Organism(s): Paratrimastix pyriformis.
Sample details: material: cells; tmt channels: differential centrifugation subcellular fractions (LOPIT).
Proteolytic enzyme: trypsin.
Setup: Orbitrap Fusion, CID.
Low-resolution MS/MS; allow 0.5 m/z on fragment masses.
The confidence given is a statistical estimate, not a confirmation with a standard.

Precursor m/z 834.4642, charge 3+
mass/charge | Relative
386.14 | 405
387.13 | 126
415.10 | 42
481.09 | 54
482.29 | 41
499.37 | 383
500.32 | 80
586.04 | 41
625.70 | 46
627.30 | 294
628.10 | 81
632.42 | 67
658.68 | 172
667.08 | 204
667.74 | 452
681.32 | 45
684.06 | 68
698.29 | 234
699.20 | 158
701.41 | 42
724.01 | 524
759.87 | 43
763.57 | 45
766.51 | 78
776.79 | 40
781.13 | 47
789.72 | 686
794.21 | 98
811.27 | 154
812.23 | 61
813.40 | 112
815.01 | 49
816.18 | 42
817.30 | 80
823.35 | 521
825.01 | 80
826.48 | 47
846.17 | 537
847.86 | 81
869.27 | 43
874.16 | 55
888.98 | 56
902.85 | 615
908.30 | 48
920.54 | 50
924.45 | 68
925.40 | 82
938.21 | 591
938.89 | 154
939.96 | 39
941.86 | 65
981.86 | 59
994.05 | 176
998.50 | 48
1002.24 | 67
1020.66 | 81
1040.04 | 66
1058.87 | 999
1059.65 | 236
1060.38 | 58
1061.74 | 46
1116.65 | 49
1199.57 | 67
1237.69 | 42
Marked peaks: 386.14 y3; 387.13 y3 13C; 499.37 y4; 500.32 y4 13C; 627.30 y5; 628.10 y5 13C; 667.74 b10 2+; 681.32 y6-NH3; 698.29 y6; 724.01 b11 2+; 776.79 y14 2+; 789.72 b12 2+; 811.27 y7; 812.23 y7 13C; 846.17 b13 2+; 902.85 b14 2+; 924.45 y8; 938.21 b15 2+; 1020.66 b7 or y18-H2O 2+; 1058.87 b17 2+
Hits:
1. [TMT6plex]-TLFEQTANQALMLLAQLPNR, probable
PTMs: a TMT 6/10/11-plex tag on the N-terminus | Monoisotopic mass: 2500.3675 Da | Explained intensity: 63% | Backbone bonds with an ion: 9 of 19 | Protein match: Uncharacterized protein (PAPYR_1757, A0ABQ8UWB6) | Protein positions: 128-147